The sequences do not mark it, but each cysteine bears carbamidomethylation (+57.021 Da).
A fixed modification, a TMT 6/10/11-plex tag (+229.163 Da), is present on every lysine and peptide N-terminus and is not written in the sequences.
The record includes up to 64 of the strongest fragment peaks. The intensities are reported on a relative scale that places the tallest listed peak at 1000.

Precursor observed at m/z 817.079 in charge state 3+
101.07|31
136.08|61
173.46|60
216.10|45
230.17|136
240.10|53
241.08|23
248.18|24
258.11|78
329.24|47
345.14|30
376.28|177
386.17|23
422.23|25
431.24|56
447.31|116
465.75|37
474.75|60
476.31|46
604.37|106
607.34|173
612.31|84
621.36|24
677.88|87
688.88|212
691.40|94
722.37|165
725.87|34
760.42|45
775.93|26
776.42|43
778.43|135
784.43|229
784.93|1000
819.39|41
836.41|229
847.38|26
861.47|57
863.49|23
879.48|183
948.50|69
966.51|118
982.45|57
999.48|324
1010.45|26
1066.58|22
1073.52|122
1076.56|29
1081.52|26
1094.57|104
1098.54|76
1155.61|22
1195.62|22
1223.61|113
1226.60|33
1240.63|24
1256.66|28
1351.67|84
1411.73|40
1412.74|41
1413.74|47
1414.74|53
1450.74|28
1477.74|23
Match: VFQSSTSQEQVYNDCAK
Posterior probability: 90%
Runners-up: none found
Modifications: only the fixed ones; Formula: C99[13C]8H167N25[15N]2O36S; Bonds covered: 16 of 16; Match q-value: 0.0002; From protein: Kinesin-1 heavy chain (KIF5B, P33176); Protein's organism: Homo sapiens; Order not fixed by the main ion series: none
Labelled peaks:
ion	m/z
y1	376.28
y2	447.31
y3	607.34
y4	722.37
y5	836.41
y6	999.48
y7	1098.54
y8	1226.60
b1	329.24
b2	476.31
b3	604.37
b4	691.40
b5	778.43
b6	879.48
b7	966.51
b8	1094.57
b9	1223.61
b10	1351.67
b11	1450.74
y5-NH3	819.39
y6-NH3	982.45
y7-NH3	1081.52
b5-H2O	760.42
b6-H2O	861.47
b7-H2O	948.50
b8-H2O	1076.56
a8	1066.58
a9	1195.62
QS internal	216.10
QE-H2O internal	240.10
QE internal	258.11
SQE internal	345.14
QEQ internal	386.17
imm(Q)	101.07
imm(Y)	136.08
whole tag	230.17

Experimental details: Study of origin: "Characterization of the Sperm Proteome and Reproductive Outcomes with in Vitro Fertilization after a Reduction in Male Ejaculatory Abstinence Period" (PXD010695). The sample derives from Homo sapiens. Digest: trypsin. Data were collected with HCD fragmentation on Orbitrap Fusion.